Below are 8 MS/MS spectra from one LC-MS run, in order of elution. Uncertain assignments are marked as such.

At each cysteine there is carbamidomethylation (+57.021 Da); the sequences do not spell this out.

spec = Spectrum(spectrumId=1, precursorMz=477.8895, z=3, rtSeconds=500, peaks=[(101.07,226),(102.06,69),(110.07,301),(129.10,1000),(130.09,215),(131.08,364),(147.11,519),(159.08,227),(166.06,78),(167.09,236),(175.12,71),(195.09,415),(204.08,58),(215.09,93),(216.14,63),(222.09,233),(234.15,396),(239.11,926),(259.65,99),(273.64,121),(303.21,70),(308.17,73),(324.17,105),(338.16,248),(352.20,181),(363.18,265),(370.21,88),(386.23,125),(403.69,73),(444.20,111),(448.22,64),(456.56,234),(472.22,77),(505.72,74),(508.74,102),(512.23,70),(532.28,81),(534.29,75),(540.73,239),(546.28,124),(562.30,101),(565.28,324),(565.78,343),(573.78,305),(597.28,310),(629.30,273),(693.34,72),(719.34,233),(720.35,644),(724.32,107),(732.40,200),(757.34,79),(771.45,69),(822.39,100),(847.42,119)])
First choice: THLGHEMM[Oxidation]GM[Oxidation]KK
Confidence in the match: 0.40
Next best: THLGHEM[Oxidation]M[Oxidation]GMKK (0.30); THLGHEM[Oxidation]MGM[Oxidation]KK (0.25)
Ions assigned, taking the likeliest candidate:
y1 147.11
y6 757.34
y8 2+ 512.23
y9 2+ 540.73
y10 2+ 597.28
y11 3+ 444.20
b2 239.11
b3 352.20
b5 546.28
b5 2+ 273.64
b6 2+ 338.16
b7 2+ 403.69
b9 2+ 505.72
y1-H2O 129.10
y1-NH3 130.09
y9-CH4SO 2+ 508.74
y10-CH4SO 2+ 565.28
parent-CH4SO 3+ 456.56
parent-NH3 3+ 472.22
internal HLG 308.17
imm(E) 102.06
imm(H) 110.07
y10-CH4SO 2+ iso1 565.78

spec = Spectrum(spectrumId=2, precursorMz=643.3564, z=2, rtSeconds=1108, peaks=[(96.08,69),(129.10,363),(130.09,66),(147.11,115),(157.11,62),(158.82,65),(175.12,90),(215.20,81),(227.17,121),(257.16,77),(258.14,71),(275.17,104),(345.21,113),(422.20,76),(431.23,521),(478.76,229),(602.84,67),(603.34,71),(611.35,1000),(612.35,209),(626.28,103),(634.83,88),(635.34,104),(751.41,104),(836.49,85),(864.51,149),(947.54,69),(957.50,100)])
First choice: RPLAANQLM[Oxidation]QK
Confidence in the match: 0.90
Next best: none found
Theoretical neutral mass: 1284.6972 Da | Matched intensity: 30% | Residues whose order the peaks leave open: R1-Q7
Ions assigned:
y1 147.11
y2 275.17
y3 422.20
b7 751.41
b8 864.51
y1-H2O 129.10
y1-NH3 130.09
y2-H2O 257.16
y2-NH3 258.14
parent-NH3 2+ 634.83
parent-NH3 2+ iso1 635.34

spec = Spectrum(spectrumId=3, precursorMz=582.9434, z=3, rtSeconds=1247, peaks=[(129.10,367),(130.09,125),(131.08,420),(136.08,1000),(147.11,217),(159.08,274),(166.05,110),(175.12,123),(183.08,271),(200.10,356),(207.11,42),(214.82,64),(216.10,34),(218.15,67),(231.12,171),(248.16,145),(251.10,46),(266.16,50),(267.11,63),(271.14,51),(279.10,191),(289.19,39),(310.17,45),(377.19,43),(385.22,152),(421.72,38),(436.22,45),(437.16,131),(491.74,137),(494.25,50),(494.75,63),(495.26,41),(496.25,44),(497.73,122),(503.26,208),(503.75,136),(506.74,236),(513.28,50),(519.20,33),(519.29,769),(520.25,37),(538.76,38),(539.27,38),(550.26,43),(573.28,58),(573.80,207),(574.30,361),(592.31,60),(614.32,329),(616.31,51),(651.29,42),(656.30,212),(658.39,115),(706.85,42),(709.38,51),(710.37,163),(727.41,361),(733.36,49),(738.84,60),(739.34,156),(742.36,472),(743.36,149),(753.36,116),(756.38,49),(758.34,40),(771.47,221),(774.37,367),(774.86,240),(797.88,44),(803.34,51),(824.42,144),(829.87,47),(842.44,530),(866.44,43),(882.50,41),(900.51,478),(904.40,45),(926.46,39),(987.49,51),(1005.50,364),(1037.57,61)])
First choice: AQALRDTSTM[Oxidation]GYM[Oxidation]AAK
Confidence in the match: 0.99
Next best: none found
Theoretical neutral mass: 1745.8077 Da | Matched intensity: 32% | Residues whose order the peaks leave open: A1-Q2, L4-S8, G11-Y12
Ions assigned:
y1 147.11
y2 218.15
y3 289.19
y4 436.22
y6 656.30
y7 803.34
y8 904.40
y13 2+ 738.84
y14 2+ 774.37
b2 200.10
b3 271.14
y1-H2O 129.10
y1-NH3 130.09
y6-CH4SO 592.31
y7-CH4SO 739.34
y13-CH4SO 2+ 706.85
y14-CH4SO 2+ 742.36
y15-NH3 2+ 829.87
b2-NH3 183.08
b9-H2O 926.46
imm(Y) 136.08
Looks chimeric with: SAYDLTQHTK (2+), giving b2 159.08, y2 248.16, y3 385.22, b4 437.16, y4 513.28, y5 614.32, b6 651.29, y6 727.41, y7 842.44, y8 1005.50

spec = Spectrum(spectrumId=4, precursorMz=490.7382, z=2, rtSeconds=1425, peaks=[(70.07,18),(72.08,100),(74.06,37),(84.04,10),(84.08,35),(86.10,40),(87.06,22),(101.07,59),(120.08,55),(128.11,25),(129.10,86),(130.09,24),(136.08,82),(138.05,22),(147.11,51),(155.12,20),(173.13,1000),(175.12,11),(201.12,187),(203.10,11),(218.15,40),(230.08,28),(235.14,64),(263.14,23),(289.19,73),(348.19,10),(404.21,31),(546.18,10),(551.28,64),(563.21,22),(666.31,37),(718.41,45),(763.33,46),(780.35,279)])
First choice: TVNDFDAAK
Confidence in the match: 0.99
Next best: none found
Theoretical neutral mass: 979.4611 Da | Matched intensity: 82% | Residues whose order the peaks leave open: T1-V2
Ions assigned:
y1 147.11
y2 218.15
y3 289.19
y4 404.21
y5 551.28
y6 666.31
y7 780.35
b2 201.12
b7 763.33
y1-H2O 129.10
y1-NH3 130.09
a1 74.06
a2 173.13
internal ND 230.08
imm(V) 72.08
imm(K-NH3) 84.08
imm(N) 87.06
imm(F) 120.08

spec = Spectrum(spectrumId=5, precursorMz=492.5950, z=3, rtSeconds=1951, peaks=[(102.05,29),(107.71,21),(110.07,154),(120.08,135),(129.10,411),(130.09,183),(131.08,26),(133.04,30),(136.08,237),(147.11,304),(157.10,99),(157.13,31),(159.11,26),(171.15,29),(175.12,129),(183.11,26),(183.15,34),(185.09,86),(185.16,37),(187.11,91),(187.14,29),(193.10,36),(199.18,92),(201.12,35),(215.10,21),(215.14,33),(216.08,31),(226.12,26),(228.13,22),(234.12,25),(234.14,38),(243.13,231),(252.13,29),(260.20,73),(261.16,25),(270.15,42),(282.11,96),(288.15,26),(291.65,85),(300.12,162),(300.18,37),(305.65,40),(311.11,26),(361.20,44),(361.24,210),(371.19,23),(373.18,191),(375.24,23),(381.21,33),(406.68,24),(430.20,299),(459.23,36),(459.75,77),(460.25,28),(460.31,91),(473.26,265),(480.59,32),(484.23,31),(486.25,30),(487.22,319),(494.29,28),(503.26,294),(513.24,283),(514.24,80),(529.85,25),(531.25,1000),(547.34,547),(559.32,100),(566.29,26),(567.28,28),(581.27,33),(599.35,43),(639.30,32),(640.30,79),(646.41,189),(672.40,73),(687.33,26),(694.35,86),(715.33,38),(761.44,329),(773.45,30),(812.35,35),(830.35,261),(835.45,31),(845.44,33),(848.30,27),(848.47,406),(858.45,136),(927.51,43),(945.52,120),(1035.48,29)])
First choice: RTDGTPSDVSVTLK
Confidence in the match: 0.99
Next best: none found
Theoretical neutral mass: 1474.7627 Da | Matched intensity: 64% | Residues whose order the peaks leave open: R1-D3
Ions assigned:
y1 147.11
y2 260.20
y3 361.24
y4 460.31
y5 547.34
y6 646.41
y7 761.44
y8 848.47
y9 945.52
y9 2+ 473.26
b3 373.18
b4 430.20
b5 531.25
b7 715.33
y1-H2O 129.10
y1-NH3 130.09
y9-H2O 927.51
b5-H2O 513.24
b6-H2O 2+ 305.65
b8-H2O 812.35
b8-H2O 2+ 406.68
a5 503.26
internal PS-CO 157.10
internal VS-CO 159.11
internal VT-H2O 183.11
internal PS 185.09
internal VS 187.11
internal TL-CO 187.14
internal VT 201.12
internal DV 215.10
internal TL 215.14
internal SVT-H2O 270.15
internal PSD-H2O 282.11
internal SVT 288.15
internal PSD 300.12

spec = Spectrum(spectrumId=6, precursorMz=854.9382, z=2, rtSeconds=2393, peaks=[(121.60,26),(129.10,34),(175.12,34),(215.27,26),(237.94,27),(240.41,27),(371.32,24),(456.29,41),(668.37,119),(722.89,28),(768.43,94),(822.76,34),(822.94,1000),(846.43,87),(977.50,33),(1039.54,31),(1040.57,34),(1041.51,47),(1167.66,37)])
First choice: VLSRPDASTLPSM[Oxidation]YR
Confidence in the match: 0.90
Next best: none found
Theoretical neutral mass: 1707.8614 Da | Matched intensity: 78% | Residues whose order the peaks leave open: V1-R4, P5-D6, A7-L10, P11-Y14
Ions assigned:
y1 175.12
y9 1041.51
b4 456.29
b6 668.37
b10 1040.57
y9-CH4SO 977.50
parent-CH4SO 2+ 822.94
parent-NH3 2+ 846.43

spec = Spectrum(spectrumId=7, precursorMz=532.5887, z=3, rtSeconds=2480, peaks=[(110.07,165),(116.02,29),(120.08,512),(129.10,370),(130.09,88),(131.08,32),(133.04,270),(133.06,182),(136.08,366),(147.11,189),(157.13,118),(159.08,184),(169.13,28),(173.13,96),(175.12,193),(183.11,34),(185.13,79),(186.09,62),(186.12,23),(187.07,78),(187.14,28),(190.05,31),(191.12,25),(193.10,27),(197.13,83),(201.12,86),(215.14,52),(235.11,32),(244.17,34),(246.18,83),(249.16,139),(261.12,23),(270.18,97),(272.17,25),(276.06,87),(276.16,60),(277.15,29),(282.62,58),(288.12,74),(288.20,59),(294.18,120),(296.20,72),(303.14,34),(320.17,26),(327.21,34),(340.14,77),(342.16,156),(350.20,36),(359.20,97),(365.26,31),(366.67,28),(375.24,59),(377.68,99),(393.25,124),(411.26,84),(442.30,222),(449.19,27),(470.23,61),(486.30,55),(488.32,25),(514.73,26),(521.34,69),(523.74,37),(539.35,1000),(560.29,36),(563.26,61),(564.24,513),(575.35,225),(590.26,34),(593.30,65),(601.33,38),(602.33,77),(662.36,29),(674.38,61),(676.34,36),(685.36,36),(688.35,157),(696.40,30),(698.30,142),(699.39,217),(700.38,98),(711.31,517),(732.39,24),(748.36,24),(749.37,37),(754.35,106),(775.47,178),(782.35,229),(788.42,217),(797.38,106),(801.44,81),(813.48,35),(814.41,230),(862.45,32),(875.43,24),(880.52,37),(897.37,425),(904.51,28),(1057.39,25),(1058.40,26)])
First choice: YREDFADCPPVVK
Confidence in the match: 0.99
Next best: none found
Theoretical neutral mass: 1594.7450 Da | Matched intensity: 58% | Residues whose order the peaks leave open: Y1-R2, E3-D4
Ions assigned:
y1 147.11
y2 246.18
y3 2+ 173.13
y4 442.30
y5 539.35
y5 2+ 270.18
y6 2+ 350.20
y7 814.41
b2 320.17
b4 564.24
b4 2+ 282.62
b5 711.31
b6 782.35
b7 897.37
b7 2+ 449.19
y1-H2O 129.10
y1-NH3 130.09
y7-NH3 797.38
b2-NH3 303.14
a6 754.35
internal AD-CO 159.08
internal PV-CO 169.13
internal AD 187.07
internal PV 197.13
internal DC 276.06
internal PPV 294.18
internal PVV 296.20
internal PPVV 393.25
imm(F) 120.08
imm(C(cam)) 133.04
imm(Y) 136.08

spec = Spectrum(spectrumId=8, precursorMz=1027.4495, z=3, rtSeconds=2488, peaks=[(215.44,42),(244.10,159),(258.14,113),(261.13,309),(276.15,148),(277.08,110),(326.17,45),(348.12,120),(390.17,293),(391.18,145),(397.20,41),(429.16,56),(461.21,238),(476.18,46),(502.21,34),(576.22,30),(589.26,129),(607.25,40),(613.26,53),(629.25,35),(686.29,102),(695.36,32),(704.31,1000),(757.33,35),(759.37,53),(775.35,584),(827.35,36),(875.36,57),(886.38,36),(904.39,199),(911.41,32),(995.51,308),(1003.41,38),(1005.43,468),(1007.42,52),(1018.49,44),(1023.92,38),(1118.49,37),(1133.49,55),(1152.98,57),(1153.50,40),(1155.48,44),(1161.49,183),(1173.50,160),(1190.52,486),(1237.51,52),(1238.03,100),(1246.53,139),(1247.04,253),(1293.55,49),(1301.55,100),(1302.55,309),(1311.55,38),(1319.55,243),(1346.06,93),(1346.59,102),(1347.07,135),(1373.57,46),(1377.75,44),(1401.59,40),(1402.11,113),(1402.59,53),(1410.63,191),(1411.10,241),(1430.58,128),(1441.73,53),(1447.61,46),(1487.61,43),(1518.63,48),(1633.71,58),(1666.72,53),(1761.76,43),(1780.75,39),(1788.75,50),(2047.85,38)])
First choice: LM[Oxidation]EAQGISSTHEDFAQEGQTEAPSEDEK
Confidence in the match: 0.99
Next best: none found
Theoretical neutral mass: 3079.3200 Da | Matched intensity: 77% | Residues whose order the peaks leave open: L1-M2, G6-I7, S8-T10, H11-E12, D13-F14, S24-E25, E27-K28
Ions assigned:
y2 276.15
y3 391.18
y5 607.25
y6 704.31
y7 775.35
y8 904.39
y9 1005.43
y10 1133.49
y11 1190.52
y12 1319.55
y13 1447.61
y14 1518.63
y16 1780.75
y18 2+ 1023.92
y21 2+ 1161.49
y23 2+ 1246.53
y25 2+ 1346.06
b2 261.13
b3 390.17
b4 461.21
b5 589.26
b7 759.37
b15 1633.71
b16 1761.76
b21 2+ 1153.50
y2-H2O 258.14
y4-H2O 502.21
y6-H2O 686.29
y7-H2O 757.33
y8-H2O 886.38
y11-NH3 1173.50
y12-H2O 1301.55
y12-NH3 1302.55
y13-NH3 1430.58
y21-NH3 2+ 1152.98
y23-H2O 2+ 1237.51
y23-NH3 2+ 1238.03
y26-H2O 2+ 1401.59
y26-NH3 2+ 1402.11
b3-CH4SO 326.17
b4-CH4SO 397.20
b6-NH3 629.25
internal M[Oxidation]E 277.08
internal M[Oxidation]EA 348.12
internal M[Oxidation]EAQ 476.18
y23 2+ iso1 1247.04

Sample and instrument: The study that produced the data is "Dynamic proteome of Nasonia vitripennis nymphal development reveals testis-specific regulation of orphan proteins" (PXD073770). Species sampled: Nasonia vitripennis. Proteomic profiling of heads, legs and testes of Nasonia vitripennis males across four successive pupal stages (white, red-eyed white, bicolor, black nymph), with a focus on testis differentiation. Each tissue and stage was sampled as three independent pools of 64 wasps. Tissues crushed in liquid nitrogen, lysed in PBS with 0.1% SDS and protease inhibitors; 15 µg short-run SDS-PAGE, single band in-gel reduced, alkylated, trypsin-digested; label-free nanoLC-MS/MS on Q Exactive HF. Peptides were generated by digestion with trypsin. Spectra were acquired on Q Exactive HF.